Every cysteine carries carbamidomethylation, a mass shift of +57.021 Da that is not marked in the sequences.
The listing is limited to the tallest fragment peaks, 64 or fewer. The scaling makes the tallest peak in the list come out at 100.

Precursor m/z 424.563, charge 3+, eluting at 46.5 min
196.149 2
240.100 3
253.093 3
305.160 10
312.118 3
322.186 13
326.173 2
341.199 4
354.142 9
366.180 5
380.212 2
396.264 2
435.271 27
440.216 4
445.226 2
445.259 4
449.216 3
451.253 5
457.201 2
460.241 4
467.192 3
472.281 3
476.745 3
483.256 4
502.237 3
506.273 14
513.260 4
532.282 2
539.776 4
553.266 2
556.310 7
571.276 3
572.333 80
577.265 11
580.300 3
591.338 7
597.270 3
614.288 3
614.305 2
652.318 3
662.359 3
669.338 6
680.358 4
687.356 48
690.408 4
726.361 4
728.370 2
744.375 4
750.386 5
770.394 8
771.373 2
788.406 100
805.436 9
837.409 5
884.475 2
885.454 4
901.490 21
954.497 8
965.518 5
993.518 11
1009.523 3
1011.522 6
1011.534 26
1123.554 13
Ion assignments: {"y2": 322.186, "y3": 435.271, "y4": 572.333, "y5": 687.356, "y6": 788.406, "y7": 901.490, "y7(2+)": 451.253, "b7": 837.409, "y2-NH3": 305.160, "y5-H2O": 669.338, "y6-H2O": 770.394, "y6-NH3": 771.373, "y7-NH3": 884.475, "y8-H2O": 1011.534, "y8-H2O(2+)": 506.273, "internal-DH": 253.093, "internal-TDH": 354.142, "internal-DHI": 366.180}
Proposed peptide: LEQITDHIFR
Match confidence: secure
PTMs: none
Elemental formula: C57H90N16O17
Intensity explained: 66%
Backbone bonds with an ion: 6 of 9
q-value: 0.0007
Precursor neutral mass: 1270.667 Da
Order taken from the database: L1-Q3, F9-R10

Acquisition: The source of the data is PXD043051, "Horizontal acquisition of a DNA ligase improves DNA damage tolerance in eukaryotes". Sample source (organism): Adineta vaga. Sample conditions: material: whole animal soluble protein extract. Cleaved with trypsin. The instrument used was timsTOF Pro.